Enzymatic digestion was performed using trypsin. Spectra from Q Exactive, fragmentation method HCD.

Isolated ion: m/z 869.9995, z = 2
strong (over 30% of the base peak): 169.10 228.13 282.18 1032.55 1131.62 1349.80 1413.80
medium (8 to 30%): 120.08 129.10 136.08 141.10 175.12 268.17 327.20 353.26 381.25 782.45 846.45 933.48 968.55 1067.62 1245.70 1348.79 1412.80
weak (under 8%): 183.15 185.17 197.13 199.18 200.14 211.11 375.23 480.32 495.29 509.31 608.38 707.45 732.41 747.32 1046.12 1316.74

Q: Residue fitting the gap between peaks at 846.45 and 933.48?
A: The observed gap, 87.03, agrees with the residue mass of serine (S), 87.03.

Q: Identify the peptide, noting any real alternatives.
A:
* INVPAIVVSGGPM[+15.9949]LSLR - 99%

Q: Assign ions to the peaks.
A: b(2) at 228.13, PAI internal at 282.18, PA internal at 169.10, y(10) at 1032.55, y(11) at 1131.62, y(14)-CH4SO iso1 at 1349.80, y(14) iso1 at 1413.80, y(10)-CH4SO at 968.55, y(9) at 933.48, VPAI internal at 381.25, y(11)-CH4SO at 1067.62, y(14)-CH4SO at 1348.79, b(3) at 327.20, y(8) at 846.45, y(14) at 1412.80, VPA internal at 268.17, y(1) at 175.12, PA-CO internal at 141.10, y(8)-CH4SO at 782.45, PAIVV internal at 480.32, b(5) at 495.29, b(6) at 608.38, y(3) at 375.23, y(6) at 732.41, b(7) at 707.45, b(2)-NH3 at 211.11, a(2) at 200.14, VP internal at 197.13